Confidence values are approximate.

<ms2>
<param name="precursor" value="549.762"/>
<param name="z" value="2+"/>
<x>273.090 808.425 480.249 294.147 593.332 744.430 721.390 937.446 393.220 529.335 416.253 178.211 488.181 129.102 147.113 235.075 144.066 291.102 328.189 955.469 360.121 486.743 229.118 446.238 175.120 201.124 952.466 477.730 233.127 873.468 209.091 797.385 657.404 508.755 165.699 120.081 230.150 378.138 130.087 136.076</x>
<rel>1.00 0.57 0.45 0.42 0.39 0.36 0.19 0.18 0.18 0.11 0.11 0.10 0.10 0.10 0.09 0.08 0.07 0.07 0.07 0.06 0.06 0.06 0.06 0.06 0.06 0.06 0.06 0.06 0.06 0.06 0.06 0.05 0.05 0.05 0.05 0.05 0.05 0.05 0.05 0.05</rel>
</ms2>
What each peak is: b2-H2O = 273.090, y7 = 808.425, y4 = 480.249, y2 = 294.147, y5 = 593.332, y7-CH4SO = 744.430, y6 = 721.390, y8-H2O = 937.446, y3 = 393.220, y5-CH4SO = 529.335, y4-CH4SO = 416.253, b4-H2O = 488.181, y1-H2O = 129.102, y1 = 147.113, internal M[+15.9949]S = 235.075, b1 = 144.066, b2 = 291.102, y8 = 955.469, b3-H2O = 360.121, internal LS = 201.124, y2-CH4SO = 230.150, b3 = 378.138, y1-NH3 = 130.087
Assignment: [+42.0106]-TM[+15.9949]SQLSVM[+15.9949]K
Conf.: 0.99
Modifications: acetylation on the N-terminus, oxidation on M2 and oxidation on M8
Molecular formula: C44H79N11O17S2
Calculated mass: 1097.5097 Da
Backbone bonds with an ion: 8 of 8
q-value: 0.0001
Protein: Transcription initiation factor IIA subunit 1 (LOC113496639, A0A7E5VUA8)
Organism: Trichoplusia ni
Precursor neutral mass: 1097.509 Da
Residues whose order the peaks leave open: none

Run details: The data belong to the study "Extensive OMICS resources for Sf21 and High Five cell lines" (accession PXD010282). The study's record names Spodoptera frugiperda and Trichoplusia ni. Experimental condition: strain: High Five; material: cells; extract: tryptic peptides, high pH reversed-phase prefractionated; method: MaxQuant Andromeda peak list, HCD FTMS. The digestion used trypsin. Processing: isotope clusters collapsed and converted to charge 1; other peaks left as measured.